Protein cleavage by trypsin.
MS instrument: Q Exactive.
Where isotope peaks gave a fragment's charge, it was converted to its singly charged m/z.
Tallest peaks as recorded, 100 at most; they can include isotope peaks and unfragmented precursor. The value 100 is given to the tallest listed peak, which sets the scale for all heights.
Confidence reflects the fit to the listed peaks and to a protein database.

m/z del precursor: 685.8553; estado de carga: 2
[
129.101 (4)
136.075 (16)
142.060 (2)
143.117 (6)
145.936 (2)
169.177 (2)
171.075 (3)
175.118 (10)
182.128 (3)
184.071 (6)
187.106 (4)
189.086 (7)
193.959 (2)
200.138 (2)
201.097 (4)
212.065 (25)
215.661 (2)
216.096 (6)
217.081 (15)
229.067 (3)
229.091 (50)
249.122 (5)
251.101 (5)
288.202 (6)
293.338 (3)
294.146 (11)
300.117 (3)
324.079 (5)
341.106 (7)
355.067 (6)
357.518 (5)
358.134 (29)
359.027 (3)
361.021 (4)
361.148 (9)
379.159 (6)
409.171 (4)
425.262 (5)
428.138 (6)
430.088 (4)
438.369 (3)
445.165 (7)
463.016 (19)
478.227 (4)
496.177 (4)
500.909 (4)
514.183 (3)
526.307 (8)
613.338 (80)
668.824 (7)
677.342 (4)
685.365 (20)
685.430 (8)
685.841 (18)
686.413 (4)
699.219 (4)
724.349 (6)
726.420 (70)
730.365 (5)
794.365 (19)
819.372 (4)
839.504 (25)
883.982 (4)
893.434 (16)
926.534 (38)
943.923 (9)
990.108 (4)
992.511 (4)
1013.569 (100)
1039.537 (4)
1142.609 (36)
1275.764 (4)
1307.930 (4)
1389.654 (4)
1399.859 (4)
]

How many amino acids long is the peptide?
The peptide is 12 residues long.

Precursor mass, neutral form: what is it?
1369.696 Da, found by subtracting 1.00728 from the m/z and multiplying the difference by 2.

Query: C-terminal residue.
That is arginine (R).

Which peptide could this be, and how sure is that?
#1 NNESSLISTHLR (99%)

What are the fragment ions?
m/z 171.075: int. ST-H2O
m/z 175.118: y1
m/z 189.086: int. ST
m/z 201.097: a2
m/z 212.065: b2-NH3
m/z 217.081: int. ES
m/z 229.091: b2
m/z 288.202: y2
m/z 341.106: b3-NH3
m/z 358.134: b3
m/z 425.262: y3
m/z 428.138: b4-NH3
m/z 445.165: b4
m/z 514.183: b5-H2O
m/z 526.307: y4
m/z 613.338: y5
m/z 677.342: precursor-NH3++
m/z 726.420: y6
m/z 839.504: y7
m/z 926.534: y8
m/z 1013.569: y9
m/z 1142.609: y10

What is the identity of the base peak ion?
m/z 1013.569 is identified as y9, representing the last 9 residues (SSLISTHLR), charge 1+.

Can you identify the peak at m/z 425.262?
The m/z 425.262 peak is y3, meaning the last 3 residues (HLR), charge 1+.

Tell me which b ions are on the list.
b2, b3 and b4.